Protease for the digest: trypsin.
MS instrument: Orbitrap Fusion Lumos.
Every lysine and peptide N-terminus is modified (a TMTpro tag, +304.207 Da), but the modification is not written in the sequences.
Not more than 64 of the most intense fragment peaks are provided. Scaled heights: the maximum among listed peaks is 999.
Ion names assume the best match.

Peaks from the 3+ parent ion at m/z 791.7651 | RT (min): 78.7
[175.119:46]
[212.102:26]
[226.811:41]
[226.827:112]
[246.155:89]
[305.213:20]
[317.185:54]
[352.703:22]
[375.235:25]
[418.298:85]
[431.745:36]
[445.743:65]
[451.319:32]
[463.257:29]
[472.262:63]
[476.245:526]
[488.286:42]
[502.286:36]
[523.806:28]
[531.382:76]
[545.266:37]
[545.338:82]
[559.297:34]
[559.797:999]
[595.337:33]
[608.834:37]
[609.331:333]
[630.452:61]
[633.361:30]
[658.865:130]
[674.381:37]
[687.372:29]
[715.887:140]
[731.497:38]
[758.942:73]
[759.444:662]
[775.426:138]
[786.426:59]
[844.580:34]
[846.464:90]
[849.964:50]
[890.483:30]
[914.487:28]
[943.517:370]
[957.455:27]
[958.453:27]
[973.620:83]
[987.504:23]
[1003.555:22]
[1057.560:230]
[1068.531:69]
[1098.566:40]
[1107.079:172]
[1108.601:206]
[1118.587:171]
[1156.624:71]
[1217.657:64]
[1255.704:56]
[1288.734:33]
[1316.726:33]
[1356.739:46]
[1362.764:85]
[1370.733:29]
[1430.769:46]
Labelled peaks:
- 175.119: y1
- 212.102: int(NP)
- 305.213: cleaved tag
- 317.185: b3²⁺
- 352.703: b4²⁺
- 375.235: y3
- 445.743: b5²⁺
- 463.257: y9-H2O²⁺
- 472.262: y9²⁺
- 502.286: b6²⁺
- 545.338: y5
- 559.797: b7²⁺
- 609.331: b8²⁺
- 633.361: b3
- 658.865: b9²⁺
- 674.381: y6
- 687.372: b4-NH3
- 715.887: b10²⁺
- 775.426: y7
- 846.464: y8
- 890.483: b5
- 943.517: y9
- 1003.555: b6
- 1057.560: y10
- 1118.587: b7
- 1156.624: y11
- 1217.657: b8
- 1255.704: y12
- 1288.734: a9
- 1316.726: b9
- 1370.733: y13
- 1430.769: b10
ID: RGDAWIDVVNPATEAVISR (confidence 0.99)
Mods: only the fixed ones | Formula: C98[13C]7H170N28[15N]2O32 | Monoisotopic mass: 2372.2773 Da | Precursor error: -1.6 ppm | Share of listed intensity explained: 54% | Cleavage: one end was not made by the enzyme | Order not shown by the fragments: R1-D3, A15-V16, I17-S18